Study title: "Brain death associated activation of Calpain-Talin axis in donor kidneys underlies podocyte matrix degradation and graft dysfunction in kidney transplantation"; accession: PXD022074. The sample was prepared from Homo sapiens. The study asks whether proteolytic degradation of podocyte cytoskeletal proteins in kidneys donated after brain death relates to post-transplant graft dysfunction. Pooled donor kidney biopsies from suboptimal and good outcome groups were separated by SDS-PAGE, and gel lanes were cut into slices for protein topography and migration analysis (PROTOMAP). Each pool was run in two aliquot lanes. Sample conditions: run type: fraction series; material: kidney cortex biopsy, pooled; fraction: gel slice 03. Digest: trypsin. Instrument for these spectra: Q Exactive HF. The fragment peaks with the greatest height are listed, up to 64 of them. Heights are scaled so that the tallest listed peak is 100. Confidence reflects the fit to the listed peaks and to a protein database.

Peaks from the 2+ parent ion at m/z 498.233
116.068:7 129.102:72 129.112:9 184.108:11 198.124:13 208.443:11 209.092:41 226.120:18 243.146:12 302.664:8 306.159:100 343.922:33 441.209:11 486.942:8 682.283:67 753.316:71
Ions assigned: y2 at 306.159, y7 at 753.316, y6 at 682.283, b2-NH3 at 226.120, b2 at 243.146, y8 2+ at 441.209, R immonium at 129.112
Candidate sequences:
- NKASSSDMR (0.99)
Mods: none
Molecular formula: C37H66N14O16S
Protein match: Utrophin (UTRN, P46939)
Species: Homo sapiens
Measured neutral mass: 994.451 Da
Residues whose order the peaks leave open: S4-D7, M8-R9